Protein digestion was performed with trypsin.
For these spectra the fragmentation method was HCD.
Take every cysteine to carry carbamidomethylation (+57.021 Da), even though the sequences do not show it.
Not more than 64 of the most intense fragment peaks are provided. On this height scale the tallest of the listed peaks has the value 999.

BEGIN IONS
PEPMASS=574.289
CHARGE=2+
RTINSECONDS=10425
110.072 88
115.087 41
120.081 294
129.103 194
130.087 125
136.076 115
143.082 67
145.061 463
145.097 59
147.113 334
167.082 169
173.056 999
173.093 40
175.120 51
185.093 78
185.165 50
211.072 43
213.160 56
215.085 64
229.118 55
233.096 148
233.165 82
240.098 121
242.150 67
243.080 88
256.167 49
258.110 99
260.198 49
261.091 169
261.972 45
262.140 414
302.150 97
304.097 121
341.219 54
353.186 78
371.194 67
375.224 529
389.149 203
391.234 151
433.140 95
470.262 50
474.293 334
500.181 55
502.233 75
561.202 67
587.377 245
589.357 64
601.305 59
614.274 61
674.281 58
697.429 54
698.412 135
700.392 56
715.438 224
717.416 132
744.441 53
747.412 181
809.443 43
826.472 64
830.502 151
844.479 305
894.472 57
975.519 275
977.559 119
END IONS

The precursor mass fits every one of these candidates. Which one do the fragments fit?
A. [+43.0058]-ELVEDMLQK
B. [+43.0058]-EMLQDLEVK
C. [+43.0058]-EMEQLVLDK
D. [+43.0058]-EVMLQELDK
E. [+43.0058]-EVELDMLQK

Answer: C

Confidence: firm, 99%
Fragment matches: y1-H2O (129.103) | y1-NH3 (130.087) | a1 (145.061) | y1 (147.113) | b1 (173.056) | int. LV-CO (185.165) | int. LV (213.160) | int. LD (229.118) | int. ME-CO (233.096) | int. EQ-H2O (240.098) | int. QL (242.150) | int. ME-H2O (243.080) | int. EQ (258.110) | int. ME (261.091) | y2 (262.140) | b2 (304.097) | int. QLV (341.219) | int. EQL-H2O (353.186) | int. EQL (371.194) | y3 (375.224) | int. MEQ (389.149) | b3 (433.140) | int. EQLV (470.262) | y4 (474.293) | int. MEQL (502.233) | b4 (561.202) | y5 (587.377) | b5 (674.281) | y6-H2O (697.429) | y6-NH3 (698.412) | y6 (715.438) | y7-H2O (826.472) | y7 (844.479) | y8 (975.519)